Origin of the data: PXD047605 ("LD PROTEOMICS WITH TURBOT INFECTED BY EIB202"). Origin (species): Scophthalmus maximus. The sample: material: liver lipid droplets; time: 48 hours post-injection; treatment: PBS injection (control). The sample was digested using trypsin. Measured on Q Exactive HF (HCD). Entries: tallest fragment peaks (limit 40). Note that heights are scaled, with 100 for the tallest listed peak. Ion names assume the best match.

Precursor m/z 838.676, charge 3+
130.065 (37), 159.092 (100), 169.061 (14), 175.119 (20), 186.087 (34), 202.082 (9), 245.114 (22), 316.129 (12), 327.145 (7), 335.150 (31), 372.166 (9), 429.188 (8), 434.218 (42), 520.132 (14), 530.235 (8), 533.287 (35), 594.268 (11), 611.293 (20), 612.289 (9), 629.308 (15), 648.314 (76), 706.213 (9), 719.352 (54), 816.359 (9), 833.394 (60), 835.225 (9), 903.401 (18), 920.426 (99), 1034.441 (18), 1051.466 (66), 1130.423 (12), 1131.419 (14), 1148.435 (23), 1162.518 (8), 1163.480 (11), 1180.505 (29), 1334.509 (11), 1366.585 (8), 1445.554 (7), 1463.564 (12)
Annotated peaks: 175.119 -> y1 +R; 335.150 -> y2 +C[+57.0215]; 434.218 -> y3 +V; 533.287 -> y4 +V; 648.314 -> y5 +D; 719.352 -> y6 +A; 833.394 -> y7 +N; 920.426 -> y8 +S; 1051.466 -> y9 +M; 1180.505 -> y10 +E; 1366.585 -> y11 +W; 186.087 -> b2 +GQ; 372.166 -> b3 +W; 429.188 -> b4 +G; 530.235 -> b5 +T; 629.308 -> b6 +V; 1148.435 -> b10; 1334.509 -> b11 +W; 1463.564 -> b12 +E; 816.359 -> y7-NH3; 903.401 -> y8-NH3; 1034.441 -> y9-NH3; 1163.480 -> y10-NH3; 169.061 -> b2-NH3; 611.293 -> b6-H2O; 1130.423 -> b10-H2O; 1445.554 -> b12-H2O; 202.082 -> internal-SN; 316.129 -> internal-EW; 520.132 -> internal-C[+57.0215]DDE; 159.092 -> imm(W); 1131.419 -> b10-H2O isotope
Sequence: GQWGTVC[+57.0215]DDEWEMSNADVVC[+57.0215]R, 99%
Modified residues: carbamidomethylation on C7 and carbamidomethylation on C20; Elemental formula: C103H152N30O38S3; Theoretical neutral mass: 2513.0046 Da; Matched intensity: 89%; Bond coverage: 16 of 20; Precursor neutral mass: 2513.006 Da; Stretches of unproven order: G1-Q2, C7-E10